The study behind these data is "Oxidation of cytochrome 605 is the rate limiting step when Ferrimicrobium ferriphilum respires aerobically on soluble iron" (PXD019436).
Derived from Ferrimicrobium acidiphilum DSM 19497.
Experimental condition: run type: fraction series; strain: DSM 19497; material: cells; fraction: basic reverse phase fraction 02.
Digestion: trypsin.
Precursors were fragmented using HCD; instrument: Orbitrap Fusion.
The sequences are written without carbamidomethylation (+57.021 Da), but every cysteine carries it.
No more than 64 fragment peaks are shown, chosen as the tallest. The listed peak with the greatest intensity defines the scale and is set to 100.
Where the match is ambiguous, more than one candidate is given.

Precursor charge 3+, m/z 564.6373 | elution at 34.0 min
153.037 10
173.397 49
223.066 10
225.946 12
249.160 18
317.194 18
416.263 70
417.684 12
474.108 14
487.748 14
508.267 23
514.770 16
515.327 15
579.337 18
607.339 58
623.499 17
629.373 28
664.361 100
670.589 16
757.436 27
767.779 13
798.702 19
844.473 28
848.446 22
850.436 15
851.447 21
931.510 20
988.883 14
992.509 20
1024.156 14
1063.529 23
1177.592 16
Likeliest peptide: RGFFVGPSSGANVVAAR [0.99]
PTMs: none; Chemical formula: C75H118N24O21; Explained intensity: 65%; Neutral mass: 1690.890 Da; Residues whose order the peaks leave open: R1-F4, A15-R17
Peak identities:
317.19: y3
416.26: y4
515.33: y5
629.37: y6
757.44: y8
844.47: y9
931.51: y10
514.77: y11 2+
508.27: b4
607.34: b5
664.36: b6
848.45: b8
992.51: b10
1063.53: b11
1177.59: b12
487.75: b10-H2O 2+